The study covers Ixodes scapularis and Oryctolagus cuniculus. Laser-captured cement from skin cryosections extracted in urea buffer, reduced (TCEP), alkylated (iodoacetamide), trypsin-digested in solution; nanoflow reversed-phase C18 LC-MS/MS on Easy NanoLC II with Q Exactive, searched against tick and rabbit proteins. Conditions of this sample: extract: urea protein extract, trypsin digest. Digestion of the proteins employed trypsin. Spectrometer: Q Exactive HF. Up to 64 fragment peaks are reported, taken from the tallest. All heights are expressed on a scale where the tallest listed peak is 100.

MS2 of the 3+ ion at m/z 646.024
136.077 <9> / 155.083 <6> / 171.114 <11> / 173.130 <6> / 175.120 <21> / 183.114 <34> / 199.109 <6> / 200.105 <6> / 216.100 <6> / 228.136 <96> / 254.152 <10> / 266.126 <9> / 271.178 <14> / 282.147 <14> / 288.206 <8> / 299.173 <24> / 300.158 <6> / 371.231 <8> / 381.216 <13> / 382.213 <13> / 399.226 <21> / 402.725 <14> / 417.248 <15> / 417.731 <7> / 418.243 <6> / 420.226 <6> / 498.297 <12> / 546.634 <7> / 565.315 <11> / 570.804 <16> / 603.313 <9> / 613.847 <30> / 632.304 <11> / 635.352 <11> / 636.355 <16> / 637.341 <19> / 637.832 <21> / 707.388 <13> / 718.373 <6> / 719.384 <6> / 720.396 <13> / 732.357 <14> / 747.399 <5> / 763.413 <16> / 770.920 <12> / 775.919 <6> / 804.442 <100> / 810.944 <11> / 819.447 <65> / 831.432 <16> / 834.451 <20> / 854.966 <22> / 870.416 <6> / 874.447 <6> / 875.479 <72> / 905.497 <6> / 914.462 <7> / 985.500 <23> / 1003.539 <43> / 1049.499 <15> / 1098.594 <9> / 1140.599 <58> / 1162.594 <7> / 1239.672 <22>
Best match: GAVAPTTVVHQAPAAYNLR
Est. probability: 99%
Alternatives: n/a
PTMs: none
Theoretical neutral mass: 1935.0326 Da
Intensity explained: 65%
Bonds covered: 14 of 18
Protein's organism: Ixodes scapularis
Residues whose order the peaks leave open: G1-V3, T7-V8, Y16-N17
Peaks accounted for:
136.077: immonium Y
171.114: AV internal
175.120: y1
199.109: PT internal
200.105: QA internal
228.136: b3
266.126: HQ internal
271.178: y2-NH3
282.147: PTT-H2O internal
288.206: y2
299.173: b4
300.158: PTT internal
399.226: PTTV internal
402.725: y7++
498.297: PTTVV internal
565.315: y4
570.804: y10++
635.352: PTTVVH internal
636.355: y5
707.388: y6
720.396: y13++
770.920: y14++
804.442: y7
819.447: y15++
854.966: y16++
875.479: y8
1003.539: y9
1140.599: y10
1239.672: y11
Apparently also in the isolation window: KLAM(ox)VEADLER/2 at m/z 645.84, with y3 417.248, y5 603.313, y6 732.357, y7 831.432, y9 1049.499